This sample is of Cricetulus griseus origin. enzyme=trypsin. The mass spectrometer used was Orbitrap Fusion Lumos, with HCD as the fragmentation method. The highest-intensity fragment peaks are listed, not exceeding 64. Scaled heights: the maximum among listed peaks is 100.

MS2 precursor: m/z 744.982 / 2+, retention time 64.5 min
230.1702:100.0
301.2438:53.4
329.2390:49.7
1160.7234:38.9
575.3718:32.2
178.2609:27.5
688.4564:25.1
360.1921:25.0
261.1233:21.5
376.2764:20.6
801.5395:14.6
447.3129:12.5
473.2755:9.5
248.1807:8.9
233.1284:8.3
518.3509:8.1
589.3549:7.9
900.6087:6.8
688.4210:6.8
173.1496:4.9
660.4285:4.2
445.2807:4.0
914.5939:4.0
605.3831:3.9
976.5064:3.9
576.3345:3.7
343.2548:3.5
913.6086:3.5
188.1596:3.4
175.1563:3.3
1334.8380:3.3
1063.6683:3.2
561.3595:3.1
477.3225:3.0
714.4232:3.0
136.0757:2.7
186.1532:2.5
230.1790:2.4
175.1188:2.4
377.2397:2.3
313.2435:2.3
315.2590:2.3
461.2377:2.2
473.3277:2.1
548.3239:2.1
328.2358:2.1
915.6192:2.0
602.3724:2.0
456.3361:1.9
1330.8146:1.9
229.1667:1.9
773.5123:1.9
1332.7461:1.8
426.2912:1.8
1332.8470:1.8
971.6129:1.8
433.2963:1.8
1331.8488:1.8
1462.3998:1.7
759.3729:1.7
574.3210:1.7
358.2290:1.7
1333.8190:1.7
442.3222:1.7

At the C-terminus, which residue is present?
Lysine [K].

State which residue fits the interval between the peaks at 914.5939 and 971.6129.
Spacing 57.0190 -> glycine (G), residue mass 57.0215.

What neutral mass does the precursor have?
Take the m/z, subtract 1.00728, multiply what remains by 2, and you get 1487.949 Da.

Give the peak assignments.
376.2764 y1 +K[TMT6plex]
447.3129 y2 +A
518.3509 y3 +A
575.3718 y4 +G
688.4564 y5 +I
801.5395 y6 +I
900.6087 y7 +V
1063.6683 y8 +Y
1160.7234 y9 +P
329.2390 b1 +[TMT6plex]-V
426.2912 b2 +P
589.3549 b3 +Y
688.4210 b4 +V
914.5939 b6 +II
971.6129 b7 +G
301.2438 a1
561.3595 a3
660.4285 a4
233.1284 internal PY-CO
261.1233 internal PY
360.1921 internal PYV
473.2755 internal PYVI
136.0757 immonium Y
230.1702 cleaved tag

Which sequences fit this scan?
[TMT6plex]-VPYVIIGAAK[TMT6plex]
Probability correct: 99%

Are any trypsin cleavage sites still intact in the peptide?
No site was missed.

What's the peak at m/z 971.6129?
For m/z 971.6129, the assignment is b7: the first 7 residues (VPYVIIG), charge 1+.